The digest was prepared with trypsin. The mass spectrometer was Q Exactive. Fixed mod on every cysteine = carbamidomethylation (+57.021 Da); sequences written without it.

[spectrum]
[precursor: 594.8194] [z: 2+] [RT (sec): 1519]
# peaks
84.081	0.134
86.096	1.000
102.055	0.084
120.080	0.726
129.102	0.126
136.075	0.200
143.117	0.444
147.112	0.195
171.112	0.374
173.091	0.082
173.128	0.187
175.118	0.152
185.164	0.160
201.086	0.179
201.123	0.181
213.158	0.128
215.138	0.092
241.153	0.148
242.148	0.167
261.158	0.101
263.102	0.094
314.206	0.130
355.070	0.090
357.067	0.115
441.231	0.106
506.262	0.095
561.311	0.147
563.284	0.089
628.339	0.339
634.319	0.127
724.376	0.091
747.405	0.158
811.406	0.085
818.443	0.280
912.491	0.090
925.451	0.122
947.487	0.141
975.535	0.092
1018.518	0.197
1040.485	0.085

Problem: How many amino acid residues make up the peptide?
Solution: The peptide has 11 residues.

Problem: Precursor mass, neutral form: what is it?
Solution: The value is 1187.624 Da, the product of (m/z − 1.00728) and 2.

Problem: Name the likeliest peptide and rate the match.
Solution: GLAEALQMEVK
Confidence: 0.99

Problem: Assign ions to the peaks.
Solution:
- 84.081: immonium K-NH3
- 86.096: immonium L/I
- 102.055: immonium E
- 129.102: y1-H2O
- 143.117: a2
- 147.112: y1
- 171.112: b2
- 173.091: internal-AE-CO
- 201.086: internal-AE
- 242.148: b3
- 506.262: y4
- 634.319: y5
- 747.405: y6
- 818.443: y7
- 947.487: y8
- 1018.518: y9

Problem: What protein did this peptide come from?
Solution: 3-ketodihydrosphingosine reductase (KDSR, A0A8C0N5W4), residues 195 to 205.

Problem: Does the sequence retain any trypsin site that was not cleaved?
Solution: None.

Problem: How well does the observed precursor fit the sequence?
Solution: theoretical_mz=594.8183; error=+1.9 ppm.